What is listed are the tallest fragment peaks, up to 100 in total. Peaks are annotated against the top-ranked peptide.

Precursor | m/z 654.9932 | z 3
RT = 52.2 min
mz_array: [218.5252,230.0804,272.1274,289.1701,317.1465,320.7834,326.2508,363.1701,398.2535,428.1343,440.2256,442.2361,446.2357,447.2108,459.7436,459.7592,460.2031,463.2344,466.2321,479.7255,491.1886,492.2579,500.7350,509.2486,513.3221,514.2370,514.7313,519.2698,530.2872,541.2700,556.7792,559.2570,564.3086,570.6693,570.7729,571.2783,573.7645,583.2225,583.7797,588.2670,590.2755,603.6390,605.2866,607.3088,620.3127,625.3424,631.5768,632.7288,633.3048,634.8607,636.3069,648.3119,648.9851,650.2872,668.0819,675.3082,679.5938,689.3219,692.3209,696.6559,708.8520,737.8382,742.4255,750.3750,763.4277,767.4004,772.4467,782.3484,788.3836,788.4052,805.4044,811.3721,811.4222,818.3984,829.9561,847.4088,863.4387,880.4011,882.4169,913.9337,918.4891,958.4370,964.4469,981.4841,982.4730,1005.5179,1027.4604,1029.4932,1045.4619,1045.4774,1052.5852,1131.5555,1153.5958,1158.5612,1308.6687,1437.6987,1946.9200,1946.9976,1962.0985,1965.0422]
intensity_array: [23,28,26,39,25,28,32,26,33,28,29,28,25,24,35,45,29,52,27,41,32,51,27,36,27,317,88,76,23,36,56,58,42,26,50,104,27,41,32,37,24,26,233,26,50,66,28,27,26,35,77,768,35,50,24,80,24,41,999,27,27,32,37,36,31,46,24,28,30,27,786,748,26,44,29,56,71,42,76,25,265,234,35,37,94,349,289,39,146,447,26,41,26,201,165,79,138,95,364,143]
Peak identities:
* 605.2866 = y5
* 692.3209 = y6
* 805.4044 = y7
* 918.4891 = y8
* 459.7436 = y8^2
* 1005.5179 = y9
* 519.2698 = b5
* 648.3119 = b6
* 811.3721 = b7
* 958.4370 = b8
* 479.7255 = b8^2
* 1045.4774 = b9
* 1158.5612 = b10
* 588.2670 = y5-NH3
* 788.3836 = y7-NH3
* 1027.4604 = b9-H2O
* 514.2370 = b9-H2O^2
* 514.7313 = b9-NH3^2
* 570.7729 = b10-H2O^2
* 571.2783 = b10-NH3^2
* 620.3127 = a6
* 648.9851 = prec-H2O^3
Call: RGFSAEYFSILSNENTK
Match probability: 0.99
Modifications: none
Mass error: +4.8 ppm
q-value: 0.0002
Protein's organism: Bos taurus
Measured neutral mass: 1961.958 Da
Order not shown by the fragments: R1-A5, N13-K17

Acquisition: Species: Bos taurus. The sample: material: feces; setting: rewilded free-ranging herd, forest and coastal foraging; extract: microbial cell protein, in-gel tryptic digest. Digested with trypsin. Data were collected on timsTOF Pro.